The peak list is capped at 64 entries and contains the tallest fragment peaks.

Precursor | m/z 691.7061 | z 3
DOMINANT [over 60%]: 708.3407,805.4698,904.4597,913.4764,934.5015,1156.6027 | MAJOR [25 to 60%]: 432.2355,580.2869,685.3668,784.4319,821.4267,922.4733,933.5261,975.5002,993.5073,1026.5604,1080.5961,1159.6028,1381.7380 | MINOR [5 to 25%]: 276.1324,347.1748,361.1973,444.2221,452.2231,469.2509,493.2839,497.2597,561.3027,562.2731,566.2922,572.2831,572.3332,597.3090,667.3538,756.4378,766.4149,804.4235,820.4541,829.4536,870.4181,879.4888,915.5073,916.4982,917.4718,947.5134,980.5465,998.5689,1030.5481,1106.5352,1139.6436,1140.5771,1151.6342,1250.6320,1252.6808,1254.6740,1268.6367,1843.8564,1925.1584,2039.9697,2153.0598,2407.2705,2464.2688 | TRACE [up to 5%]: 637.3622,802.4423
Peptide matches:
1. HLNSQQLTAFQLLFAWR (prob. 99%)
Formula: C97H145N27O24
Error: +0.4 ppm
Share of listed intensity explained: 49%
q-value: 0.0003
Protein match: Exosome complex component 10 (Exosc10, P56960)
Stretches of unproven order: H1-S4, L12-F14, W16-R17
Marked peaks: 276.1324 = FQ internal | 361.1973 = y2 | 432.2355 = y3 | 452.2231 = b4 | 497.2597 = b9^2 | 562.2731 = b5-18 | 580.2869 = b5 | 708.3407 = b6 | 802.4423 = y13-18^2 | 805.4698 = y6 | 821.4267 = b7 | 904.4597 = b8-18 | 916.4982 = y7-17 | 922.4733 = b8 | 933.5261 = y7 | 975.5002 = b9-18 | 993.5073 = b9 | 1080.5961 = y8 | 1140.5771 = b10 | 1151.6342 = y9 | 1250.6320 = b11-18 | 1252.6808 = y10 | 1268.6367 = b11

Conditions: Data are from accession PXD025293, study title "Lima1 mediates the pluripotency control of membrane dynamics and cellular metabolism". Taxonomy: Mus musculus. Sample details: treatment: proximity-dependent biotinylation of Lima1 interactors; extract: anti-biotin antibody enrichment of biotinylated peptides. enzyme=trypsin. These spectra were measured on timsTOF Pro. Note that fragments of known charge are reported as if singly charged.